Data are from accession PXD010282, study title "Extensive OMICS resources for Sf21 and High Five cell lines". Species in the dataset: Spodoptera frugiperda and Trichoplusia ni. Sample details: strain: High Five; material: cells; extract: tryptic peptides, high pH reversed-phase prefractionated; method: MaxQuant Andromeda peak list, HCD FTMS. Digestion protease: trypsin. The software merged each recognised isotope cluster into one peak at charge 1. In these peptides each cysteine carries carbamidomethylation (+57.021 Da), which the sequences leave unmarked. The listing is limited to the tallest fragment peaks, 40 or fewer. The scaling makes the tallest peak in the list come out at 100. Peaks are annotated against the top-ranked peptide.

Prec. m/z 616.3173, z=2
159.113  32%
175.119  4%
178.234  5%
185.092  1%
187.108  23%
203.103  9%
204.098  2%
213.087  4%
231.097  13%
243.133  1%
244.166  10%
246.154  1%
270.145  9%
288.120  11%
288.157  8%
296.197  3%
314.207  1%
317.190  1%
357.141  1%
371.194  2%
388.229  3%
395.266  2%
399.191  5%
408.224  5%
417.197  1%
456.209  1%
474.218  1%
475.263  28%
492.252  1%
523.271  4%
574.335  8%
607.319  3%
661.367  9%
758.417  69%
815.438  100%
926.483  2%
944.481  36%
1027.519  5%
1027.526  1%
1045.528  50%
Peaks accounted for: 175.119 = y1 | 246.154 = y2 | 317.190 = y3 | 388.229 = y4 | 475.263 = y5 | 574.335 = y6 | 661.367 = y7 | 758.417 = y8 | 815.438 = y9 | 408.224 = y9(2+) | 944.481 = y10 | 1045.528 = y11 | 523.271 = y11(2+) | 187.108 = b2 | 288.157 = b3 | 417.197 = b4 | 474.218 = b5 | 371.194 = y8-NH3(2+) | 926.483 = y10-H2O | 1027.519 = y11-H2O | 270.145 = b3-H2O | 399.191 = b4-H2O | 456.209 = b5-H2O | 159.113 = a2 | 607.319 = precursor-H2O(2+) | 185.092 = int(PS) | 203.103 = int(TE-CO) | 213.087 = int(TE-H2O) | 231.097 = int(TE) | 288.120 = int(TEG)
Potential peptides:
  SVTEGPSVSAAAR (0.99)
Elemental formula: C50H86N16O20
Calculated monoisotopic mass: 1230.6204 Da
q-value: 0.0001
From protein: Parafibromin (LOC113492611, A0A7E5VCE0)
Residues: 320-332
Organism: Trichoplusia ni